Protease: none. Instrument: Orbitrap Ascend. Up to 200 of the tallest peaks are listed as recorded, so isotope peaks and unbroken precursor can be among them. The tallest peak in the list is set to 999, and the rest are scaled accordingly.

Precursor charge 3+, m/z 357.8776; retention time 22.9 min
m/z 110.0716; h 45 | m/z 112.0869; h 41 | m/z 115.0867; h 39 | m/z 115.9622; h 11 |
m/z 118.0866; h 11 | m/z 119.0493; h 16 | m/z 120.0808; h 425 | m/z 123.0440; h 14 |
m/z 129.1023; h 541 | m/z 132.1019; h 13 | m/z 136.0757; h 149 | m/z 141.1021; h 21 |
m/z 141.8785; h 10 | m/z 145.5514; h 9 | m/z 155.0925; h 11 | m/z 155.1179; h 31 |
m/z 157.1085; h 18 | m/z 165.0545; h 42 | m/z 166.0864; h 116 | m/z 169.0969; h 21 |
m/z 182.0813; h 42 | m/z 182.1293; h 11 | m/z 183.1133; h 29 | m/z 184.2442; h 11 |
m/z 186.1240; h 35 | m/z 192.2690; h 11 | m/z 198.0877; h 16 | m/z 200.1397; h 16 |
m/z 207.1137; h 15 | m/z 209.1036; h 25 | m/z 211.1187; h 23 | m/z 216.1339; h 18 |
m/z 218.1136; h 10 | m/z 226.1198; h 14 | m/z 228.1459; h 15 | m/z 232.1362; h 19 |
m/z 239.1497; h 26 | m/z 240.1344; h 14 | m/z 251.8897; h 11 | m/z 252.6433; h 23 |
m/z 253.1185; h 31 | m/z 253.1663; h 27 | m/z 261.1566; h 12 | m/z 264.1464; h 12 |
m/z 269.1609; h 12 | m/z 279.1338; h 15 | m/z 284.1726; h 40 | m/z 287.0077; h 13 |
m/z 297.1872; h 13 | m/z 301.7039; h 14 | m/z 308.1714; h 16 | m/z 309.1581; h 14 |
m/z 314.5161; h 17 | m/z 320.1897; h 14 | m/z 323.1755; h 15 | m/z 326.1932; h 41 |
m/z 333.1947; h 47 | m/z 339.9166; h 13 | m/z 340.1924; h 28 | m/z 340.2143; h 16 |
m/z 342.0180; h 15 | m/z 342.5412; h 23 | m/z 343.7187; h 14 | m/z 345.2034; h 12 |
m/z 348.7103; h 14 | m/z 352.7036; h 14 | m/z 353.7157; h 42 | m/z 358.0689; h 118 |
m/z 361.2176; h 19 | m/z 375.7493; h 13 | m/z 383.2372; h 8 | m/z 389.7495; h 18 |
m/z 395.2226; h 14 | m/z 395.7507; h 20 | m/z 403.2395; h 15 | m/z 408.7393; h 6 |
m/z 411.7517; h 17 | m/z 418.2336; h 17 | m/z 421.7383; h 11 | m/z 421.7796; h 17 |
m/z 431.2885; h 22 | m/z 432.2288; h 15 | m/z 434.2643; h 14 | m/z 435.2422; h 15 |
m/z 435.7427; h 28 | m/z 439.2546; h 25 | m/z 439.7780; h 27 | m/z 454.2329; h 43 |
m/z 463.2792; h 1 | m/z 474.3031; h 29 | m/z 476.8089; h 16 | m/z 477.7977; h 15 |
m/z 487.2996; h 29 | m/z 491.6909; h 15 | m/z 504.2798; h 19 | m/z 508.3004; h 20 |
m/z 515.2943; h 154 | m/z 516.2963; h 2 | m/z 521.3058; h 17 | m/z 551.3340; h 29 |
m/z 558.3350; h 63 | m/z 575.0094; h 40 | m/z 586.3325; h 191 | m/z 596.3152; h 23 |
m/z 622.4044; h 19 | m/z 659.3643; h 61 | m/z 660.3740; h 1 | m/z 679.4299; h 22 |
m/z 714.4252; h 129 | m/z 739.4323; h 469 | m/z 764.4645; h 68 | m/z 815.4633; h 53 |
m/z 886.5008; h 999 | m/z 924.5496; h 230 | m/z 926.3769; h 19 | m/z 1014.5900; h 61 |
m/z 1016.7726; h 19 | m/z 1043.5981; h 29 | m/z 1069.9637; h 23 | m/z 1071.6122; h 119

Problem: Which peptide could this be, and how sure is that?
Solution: GKARHRLSF 0.99

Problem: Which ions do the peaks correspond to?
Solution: 886.5008: y7, 120.0808: b3-H2O++, 1071.6122: p, 166.0864: y1, 659.3643: y5, 1014.5900: y8, 815.4633: y6, 110.0716: immonium H, 353.7157: b6++, 112.0869: immonium R-NH3, 186.1240: b2, 253.1185: y2, 239.1497: b3-H2O, 169.0969: b2-NH3, 521.3058: internal-ARHR, 435.2422: y7-NH3++, 240.1344: b3-NH3, 345.2034: b6-NH3++

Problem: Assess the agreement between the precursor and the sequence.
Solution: The calculated m/z equals 357.8772; accordingly, the error equals +1.1 ppm.